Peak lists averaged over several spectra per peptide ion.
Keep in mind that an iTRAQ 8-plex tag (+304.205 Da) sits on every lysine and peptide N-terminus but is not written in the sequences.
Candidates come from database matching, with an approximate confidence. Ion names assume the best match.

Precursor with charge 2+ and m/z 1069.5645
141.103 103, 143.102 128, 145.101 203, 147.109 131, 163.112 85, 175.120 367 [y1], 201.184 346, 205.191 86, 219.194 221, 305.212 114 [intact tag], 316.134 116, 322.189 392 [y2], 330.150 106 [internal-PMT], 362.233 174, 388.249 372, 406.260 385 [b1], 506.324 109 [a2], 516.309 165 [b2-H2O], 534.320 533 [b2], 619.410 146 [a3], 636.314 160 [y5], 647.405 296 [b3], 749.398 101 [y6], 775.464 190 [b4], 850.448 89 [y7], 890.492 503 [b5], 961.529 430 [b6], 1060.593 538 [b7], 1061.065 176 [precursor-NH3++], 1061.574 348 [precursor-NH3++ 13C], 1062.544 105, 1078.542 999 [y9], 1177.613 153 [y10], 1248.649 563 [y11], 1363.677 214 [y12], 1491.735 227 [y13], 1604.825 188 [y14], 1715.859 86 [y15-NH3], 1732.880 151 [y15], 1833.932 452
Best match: TQLQDAVPMTLGQEFR (high)
Modified residues: only the fixed ones
Molecular formula: C86[13C]7H152N25[15N]O29S
Calculated mass: 2137.1144 Da
Matched intensity: 75%
Source protein: Aspartate ammonia-lyase (aspA, P0AC38)
Stretches of unproven order: P8-M9, G12-E14

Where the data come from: Derived from Escherichia coli. Precursor fragmentation: HCD.